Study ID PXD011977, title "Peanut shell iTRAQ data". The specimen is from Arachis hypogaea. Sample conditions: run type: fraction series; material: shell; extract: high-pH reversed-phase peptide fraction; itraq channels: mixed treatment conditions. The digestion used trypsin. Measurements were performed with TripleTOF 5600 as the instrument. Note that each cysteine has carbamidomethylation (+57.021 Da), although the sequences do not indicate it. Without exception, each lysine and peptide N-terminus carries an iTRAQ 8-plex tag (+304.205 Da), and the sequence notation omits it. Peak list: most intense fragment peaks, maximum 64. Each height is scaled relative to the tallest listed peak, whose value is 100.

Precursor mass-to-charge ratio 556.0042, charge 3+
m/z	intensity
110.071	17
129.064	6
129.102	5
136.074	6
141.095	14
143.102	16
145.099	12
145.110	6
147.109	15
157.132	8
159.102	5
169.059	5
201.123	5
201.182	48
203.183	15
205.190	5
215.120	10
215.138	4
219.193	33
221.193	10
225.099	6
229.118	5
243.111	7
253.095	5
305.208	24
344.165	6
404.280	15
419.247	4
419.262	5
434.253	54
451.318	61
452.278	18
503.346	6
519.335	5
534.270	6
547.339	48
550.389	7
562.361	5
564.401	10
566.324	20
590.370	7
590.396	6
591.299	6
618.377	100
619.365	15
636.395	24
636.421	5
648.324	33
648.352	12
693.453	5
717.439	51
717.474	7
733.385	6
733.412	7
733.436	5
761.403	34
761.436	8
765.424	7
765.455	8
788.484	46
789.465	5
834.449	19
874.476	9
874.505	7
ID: NDGGIIVEIK
Reliability: fairly confident, 95%
Explained intensity: 17%
Bond coverage: 8 of 9
Ions assigned: 419.262 (b(1)); 451.318 (y(1)); 564.401 (y(2)); 591.299 (b(3)); 648.324 (b(4)); 693.453 (y(3)); 733.412 (a(5)); 761.403 (b(5)); 874.505 (b(6))
Further peaks fit a co-eluting peptide: ELAVAIEGQK, 3+, precursor 556.00. Ions: 547.339 (b(2)); 618.377 (b(3)); 636.395 (y(3)); 717.439 (b(4)); 788.484 (b(5))